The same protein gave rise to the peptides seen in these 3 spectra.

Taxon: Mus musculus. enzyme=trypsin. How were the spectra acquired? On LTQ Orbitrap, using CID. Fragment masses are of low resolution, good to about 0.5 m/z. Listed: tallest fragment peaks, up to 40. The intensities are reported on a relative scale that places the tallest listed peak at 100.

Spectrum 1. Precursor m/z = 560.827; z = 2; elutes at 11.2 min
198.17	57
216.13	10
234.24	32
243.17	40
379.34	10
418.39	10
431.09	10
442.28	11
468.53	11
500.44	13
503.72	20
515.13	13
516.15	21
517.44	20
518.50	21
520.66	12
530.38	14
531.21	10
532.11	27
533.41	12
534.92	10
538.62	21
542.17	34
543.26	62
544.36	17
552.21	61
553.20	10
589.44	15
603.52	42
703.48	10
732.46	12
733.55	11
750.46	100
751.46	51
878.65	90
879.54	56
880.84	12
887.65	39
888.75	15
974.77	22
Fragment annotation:
234.24  y2+ +SK
418.39  y4+ +AL
603.52  y6+ +AN
750.46  y7+ +F
878.65  y8+ +K
243.17  b2+ +(cam)-GK
518.50  b4+ +KF
589.44  b5+ +A
703.48  b6+ +N
887.65  b8+ +AL
974.77  b9+ +S
732.46  y7-H2O+
500.44  b4-H2O+
552.21  p-H2O++
751.46  y7+ 13C
879.54  y8+ 13C
888.75  b8+ 13C
Suggested sequence: (cam)-GKKFANALSK
Assignment confidence: highly likely

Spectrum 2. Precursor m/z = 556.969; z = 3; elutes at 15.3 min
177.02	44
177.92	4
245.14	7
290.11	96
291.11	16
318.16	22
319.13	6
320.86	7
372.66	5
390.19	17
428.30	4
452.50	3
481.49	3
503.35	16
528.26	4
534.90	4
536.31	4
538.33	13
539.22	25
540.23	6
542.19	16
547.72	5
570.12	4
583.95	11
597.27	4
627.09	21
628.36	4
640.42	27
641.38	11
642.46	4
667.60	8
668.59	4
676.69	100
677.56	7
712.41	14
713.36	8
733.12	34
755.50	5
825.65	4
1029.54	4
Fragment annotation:
390.19  y3+ +QSR
503.35  y4+ +I
640.42  y5+ +H
320.86  y5++
755.50  y6+ +D
570.12  y9++ +RVQ
627.09  y10++ +N
676.69  y11++ +V
733.12  y12++ +L
318.16  b2+ +(cam)-FL
1029.54  b8+
583.95  b9++ +H
245.14  y2-NH3+
667.60  y11-H2O++
177.02  a1+
290.11  a2+
641.38  y5+ 13C
Suggested sequence: (cam)-FLVNRVQDHIQSR
Assignment confidence: highly likely

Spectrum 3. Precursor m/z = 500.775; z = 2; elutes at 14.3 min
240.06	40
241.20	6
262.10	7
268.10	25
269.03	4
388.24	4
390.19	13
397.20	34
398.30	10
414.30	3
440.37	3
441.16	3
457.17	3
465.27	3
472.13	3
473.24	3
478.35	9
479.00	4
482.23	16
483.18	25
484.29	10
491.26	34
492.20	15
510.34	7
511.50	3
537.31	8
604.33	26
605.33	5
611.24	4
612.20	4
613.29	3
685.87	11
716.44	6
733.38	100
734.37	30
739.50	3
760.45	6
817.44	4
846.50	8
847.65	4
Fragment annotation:
262.10  y2+ +SR
390.19  y3+ +Q
491.26  y4+ +T
604.33  y5+ +L
733.38  y6+ +E
846.50  y7+ +L
268.10  b2+ +(cam)-PL
397.20  b3+ +E
510.34  b4+ +L
611.24  b5+ +T
739.50  b6+ +Q
473.24  y4-H2O+
716.44  y6-NH3+
240.06  a2+
398.30  b3+ 13C
511.50  b4+ 13C
605.33  y5+ 13C
734.37  y6+ 13C
847.65  y7+ 13C
Suggested sequence: (cam)-PLELTQSR
Assignment confidence: highly likely

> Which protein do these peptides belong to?
6-phosphofructo-2-kinase/fructose-2, 6-biphosphatase 3 splice variant 2 (Pfkfb3, A7UAK5).

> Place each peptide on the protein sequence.
PLELTQSR (2-9), FLVNRVQDHIQSR (222-234), GKKFANALSK (275-284).

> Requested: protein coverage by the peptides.
6% coverage, from 31 of 555 residues.